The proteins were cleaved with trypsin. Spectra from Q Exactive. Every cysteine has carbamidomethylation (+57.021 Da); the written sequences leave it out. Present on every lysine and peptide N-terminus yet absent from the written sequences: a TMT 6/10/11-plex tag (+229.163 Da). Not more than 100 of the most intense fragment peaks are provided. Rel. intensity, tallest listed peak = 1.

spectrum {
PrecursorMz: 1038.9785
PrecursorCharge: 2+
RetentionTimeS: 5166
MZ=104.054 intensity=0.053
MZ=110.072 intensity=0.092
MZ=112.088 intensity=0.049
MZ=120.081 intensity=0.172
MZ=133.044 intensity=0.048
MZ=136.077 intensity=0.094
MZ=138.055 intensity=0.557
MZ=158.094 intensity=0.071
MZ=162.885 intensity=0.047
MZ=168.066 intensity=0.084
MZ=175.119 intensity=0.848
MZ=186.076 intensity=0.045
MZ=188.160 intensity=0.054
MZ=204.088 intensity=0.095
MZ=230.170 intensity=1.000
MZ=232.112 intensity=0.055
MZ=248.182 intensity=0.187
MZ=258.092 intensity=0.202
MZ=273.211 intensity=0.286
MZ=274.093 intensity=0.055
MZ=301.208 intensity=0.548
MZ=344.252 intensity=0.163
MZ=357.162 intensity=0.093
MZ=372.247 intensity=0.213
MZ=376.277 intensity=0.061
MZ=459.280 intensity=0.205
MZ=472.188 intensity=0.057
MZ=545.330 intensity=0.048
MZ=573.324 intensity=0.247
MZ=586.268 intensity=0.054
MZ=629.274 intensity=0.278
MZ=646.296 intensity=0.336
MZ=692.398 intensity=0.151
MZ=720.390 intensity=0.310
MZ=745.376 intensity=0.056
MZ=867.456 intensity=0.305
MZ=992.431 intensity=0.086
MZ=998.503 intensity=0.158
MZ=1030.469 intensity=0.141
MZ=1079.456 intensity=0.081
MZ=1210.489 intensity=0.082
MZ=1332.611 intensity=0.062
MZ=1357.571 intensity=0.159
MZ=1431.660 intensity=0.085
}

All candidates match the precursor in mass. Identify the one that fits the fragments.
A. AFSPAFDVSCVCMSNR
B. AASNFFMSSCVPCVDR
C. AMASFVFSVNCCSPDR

B
Per candidate, the matched b and y ions number 2 for A, 16 for B and 2 for C.

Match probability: 0.99
Peaks accounted for:
mz,ion
104.054,imm. M
112.088,imm. R-NH3
120.081,imm. F
133.044,imm. C(cam)
158.094,y1-NH3
175.119,y1
230.170,tag ion
258.092,internal PC
273.211,a1
301.208,b1
344.252,a2
357.162,internal CVP
372.247,b2
459.280,b3
472.188,internal PCVD
573.324,b4
629.274,y5-NH3
646.296,y5
692.398,a5
720.390,b5
745.376,y6
867.456,b6
992.431,y8
998.503,b7
1030.469,precursor-NH3²⁺
1079.456,y9
1210.489,y10
1332.611,b10
1357.571,y11
1431.660,b11